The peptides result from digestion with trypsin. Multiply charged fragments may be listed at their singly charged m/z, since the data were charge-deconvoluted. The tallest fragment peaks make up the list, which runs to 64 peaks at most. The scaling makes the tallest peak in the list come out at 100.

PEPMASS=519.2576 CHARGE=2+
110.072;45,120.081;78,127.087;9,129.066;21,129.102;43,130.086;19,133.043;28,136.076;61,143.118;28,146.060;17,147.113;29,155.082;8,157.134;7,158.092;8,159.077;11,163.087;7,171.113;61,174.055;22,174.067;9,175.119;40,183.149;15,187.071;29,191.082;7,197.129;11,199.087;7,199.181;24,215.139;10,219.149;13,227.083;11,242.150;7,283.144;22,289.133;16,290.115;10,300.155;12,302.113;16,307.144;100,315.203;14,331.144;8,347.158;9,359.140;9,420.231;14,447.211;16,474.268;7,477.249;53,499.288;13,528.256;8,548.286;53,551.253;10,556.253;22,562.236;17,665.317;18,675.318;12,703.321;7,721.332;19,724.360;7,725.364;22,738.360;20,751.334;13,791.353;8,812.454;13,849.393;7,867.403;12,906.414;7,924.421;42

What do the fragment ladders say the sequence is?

The precursor sits at m/z 519.2576 with charge 2+, so the neutral mass is 1036.501 Da.

y series, C-terminal end first, starting from the mass of water plus a proton (19.018):
y1 147.113: +128.095 = K
y2 307.144: +160.031 = C(+57.02)
y3 420.231: +113.087 = L/I
y4 477.249: +57.018 = G
y5 548.286: +71.037 = A
y6 738.360: +190.074 = W(+3.99)
y7 867.403: +129.043 = E
y8 924.421: +57.018 = G
Subtract the last y ion from the whole peptide (MH+): 113.09 = L/I

The b series is read from the N-terminus and starts from a proton (1.007):
b2 171.113: +170.106 = maybe A + V, or G + L/I; order not shown
b3 300.155: +129.042 = E

Match = LGEW[+3.9949]AGLC[+57.0215]K, mass (calc.) = 1036.501 Da. Telling L from I takes more than these masses.

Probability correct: 0.90
Matched peaks: y_1-H2O (129.102) | y_1-NH3 (130.086) | imm. C(cam) (133.043) | a_2 (143.118) | y_1 (147.113) | b_2 (171.113) | internal AGL (242.150) | y_2-H2O (289.133) | y_2-NH3 (290.115) | b_3 (300.155) | y_2 (307.144) | internal GLC[+57.0215] (331.144) | y_3 (420.231) | y_4 (477.249) | y_5 (548.286) | y_6-NH3 (721.332) | y_6 (738.360) | y_7-H2O (849.393) | y_7 (867.403) | y_8-H2O (906.414) | y_8 (924.421)